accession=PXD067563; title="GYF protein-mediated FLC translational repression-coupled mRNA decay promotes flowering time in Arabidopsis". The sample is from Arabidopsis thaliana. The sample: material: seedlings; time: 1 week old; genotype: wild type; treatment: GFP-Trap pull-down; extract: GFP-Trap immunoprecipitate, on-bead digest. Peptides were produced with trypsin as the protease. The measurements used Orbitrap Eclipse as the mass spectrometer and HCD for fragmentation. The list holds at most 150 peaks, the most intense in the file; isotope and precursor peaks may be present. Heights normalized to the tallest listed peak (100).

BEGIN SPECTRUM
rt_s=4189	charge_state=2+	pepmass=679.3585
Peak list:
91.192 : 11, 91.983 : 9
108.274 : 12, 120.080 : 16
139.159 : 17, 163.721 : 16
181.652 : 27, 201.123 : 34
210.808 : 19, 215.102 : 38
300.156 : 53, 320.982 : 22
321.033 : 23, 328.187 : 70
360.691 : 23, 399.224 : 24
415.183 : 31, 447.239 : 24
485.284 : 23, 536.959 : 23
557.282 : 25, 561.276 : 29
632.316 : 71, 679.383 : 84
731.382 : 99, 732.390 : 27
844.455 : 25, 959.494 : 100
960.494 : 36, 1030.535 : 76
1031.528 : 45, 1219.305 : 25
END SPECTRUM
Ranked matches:
1. VDLADIVANNWK 99%
PTMs: none
Precursor error: -1.0 ppm
Backbone bonds with an ion: 8 of 11
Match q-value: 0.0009
Termini: one end was not made by the enzyme
Residues the ladder does not order: V1-D2, N10-K12
Peak annotations: 215.102 b2, 300.156 int(DLA), 328.187 b3, 399.224 b4, 415.183 int(DLAD), 447.239 y3, 561.276 y4, 632.316 y5, 731.382 y6, 732.390 y6 iso1, 844.455 y7, 959.494 y8, 960.494 y8 iso1, 1030.535 y9